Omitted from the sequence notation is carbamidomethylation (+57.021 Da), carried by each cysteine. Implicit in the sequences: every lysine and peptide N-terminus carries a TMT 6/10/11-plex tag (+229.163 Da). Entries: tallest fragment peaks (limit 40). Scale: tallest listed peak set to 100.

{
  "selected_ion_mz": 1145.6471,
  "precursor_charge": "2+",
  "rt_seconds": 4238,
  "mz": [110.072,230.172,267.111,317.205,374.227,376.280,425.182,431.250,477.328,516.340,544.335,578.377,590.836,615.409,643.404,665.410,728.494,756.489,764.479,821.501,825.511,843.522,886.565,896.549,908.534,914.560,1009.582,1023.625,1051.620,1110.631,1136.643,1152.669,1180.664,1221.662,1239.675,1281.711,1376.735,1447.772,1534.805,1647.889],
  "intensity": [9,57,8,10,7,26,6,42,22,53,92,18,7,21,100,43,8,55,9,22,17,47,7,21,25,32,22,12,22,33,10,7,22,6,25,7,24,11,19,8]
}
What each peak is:
376.280,y1
477.328,y2
578.377,y3
665.410,y4
764.479,y5
821.501,y6
908.534,y7
1009.582,y8
1110.631,y9
1239.675,y10
1376.735,y11
1447.772,y12
1534.805,y13
1647.889,y14
317.205,b1
374.227,b2
431.250,b3
544.335,b4
643.404,b5
756.489,b6
843.522,b7
914.560,b8
1051.620,b9
1180.664,b10
590.836,b10(2+)
1281.711,b11
1221.662,y10-H2O
825.511,b7-H2O
896.549,b8-H2O
516.340,a4
615.409,a5
728.494,a6
886.565,a8
1023.625,a9
1152.669,a10
1136.643,prec-H2O(2+)
267.111,int HE
425.182,int SAHE
110.072,immonium H
230.172,tag ion
Top hit: SGGIVISAHETTSGVSTTK - confident, 99%
Molecular formula: C92[13C]8H170N24[15N]2O34; Theoretical neutral mass: 2289.2582 Da; Precursor mass error: +9.4 ppm; Intensity explained: 100%; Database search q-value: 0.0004; From protein: Putative cell wall binding repeat 2-containing protein (Dhaf_4483, B8FWI6); Position in protein: 475-493; Species: Desulfitobacterium hafniense; Cleavage: one end was not made by the enzyme; Order taken from the database: none

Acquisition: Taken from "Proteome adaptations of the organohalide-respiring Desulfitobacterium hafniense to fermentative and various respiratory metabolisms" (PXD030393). The material is from Desulfitobacterium hafniense DCB-2. The protease used was trypsin. Peptides were fragmented with HCD and the spectra were recorded on Orbitrap Fusion Lumos.